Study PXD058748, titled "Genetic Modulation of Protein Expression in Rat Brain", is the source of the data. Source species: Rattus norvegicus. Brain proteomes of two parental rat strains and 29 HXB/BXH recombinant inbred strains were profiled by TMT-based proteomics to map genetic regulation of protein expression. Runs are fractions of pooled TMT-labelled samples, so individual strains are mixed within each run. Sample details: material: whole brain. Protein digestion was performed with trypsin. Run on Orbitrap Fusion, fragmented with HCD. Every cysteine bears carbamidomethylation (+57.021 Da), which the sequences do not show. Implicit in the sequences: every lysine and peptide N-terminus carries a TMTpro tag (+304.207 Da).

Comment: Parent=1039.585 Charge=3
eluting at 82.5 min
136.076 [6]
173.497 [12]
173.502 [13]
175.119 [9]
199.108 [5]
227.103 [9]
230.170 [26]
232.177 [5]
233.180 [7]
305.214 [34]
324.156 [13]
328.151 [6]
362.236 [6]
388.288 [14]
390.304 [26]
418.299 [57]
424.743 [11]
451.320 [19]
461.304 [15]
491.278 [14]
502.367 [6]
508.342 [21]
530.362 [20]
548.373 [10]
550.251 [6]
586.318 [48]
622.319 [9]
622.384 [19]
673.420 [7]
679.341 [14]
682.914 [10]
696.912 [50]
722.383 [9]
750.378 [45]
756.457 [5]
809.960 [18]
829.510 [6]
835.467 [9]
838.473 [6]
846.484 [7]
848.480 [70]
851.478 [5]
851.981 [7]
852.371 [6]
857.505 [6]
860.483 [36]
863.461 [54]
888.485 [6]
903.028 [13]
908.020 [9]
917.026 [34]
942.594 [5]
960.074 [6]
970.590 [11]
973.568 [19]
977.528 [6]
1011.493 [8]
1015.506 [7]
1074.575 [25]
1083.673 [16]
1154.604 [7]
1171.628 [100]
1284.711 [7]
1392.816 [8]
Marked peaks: 1171.628 = y8, 848.480 = y5, 863.461 = b6, 696.912 = b8++, 586.318 = y8++, 750.378 = b5, 860.483 = b11++, 305.214 = cleaved tag, 917.026 = b12++, 1074.575 = y7, 508.342 = y2, 530.362 = internal PK, 451.320 = y1, 622.384 = y3, 973.568 = b13++, 809.960 = b10++, 491.278 = b2, 679.341 = b4, 324.156 = internal PPE, 970.590 = internal PKPETI, 424.743 = y5++, 908.020 = b12-H2O++, 722.383 = a5, 227.103 = internal PE, 622.319 = b3, 835.467 = a6, 1392.816 = b8, 1154.604 = y8-NH3, 851.981 = b11-H2O++ isotope, 1284.711 = y9, 857.505 = internal PKPET, 977.528 = y6, 502.367 = internal PK-CO, 550.251 = internal PPEPE, 362.236 = b1, 328.151 = internal PET, 851.478 = b11-H2O++, 756.457 = internal PKPE, 199.108 = internal PE-CO
Rank 1: GEMGALPKPETILPPEPENGK
Chance of being right: 99%
Monoisotopic mass: 3115.7409 Da | From protein: STE20-like serine/threonine-protein kinase (Slk, O08815) | Location: 723-743 | Species: Rattus norvegicus | Precursor neutral mass: 3115.733 Da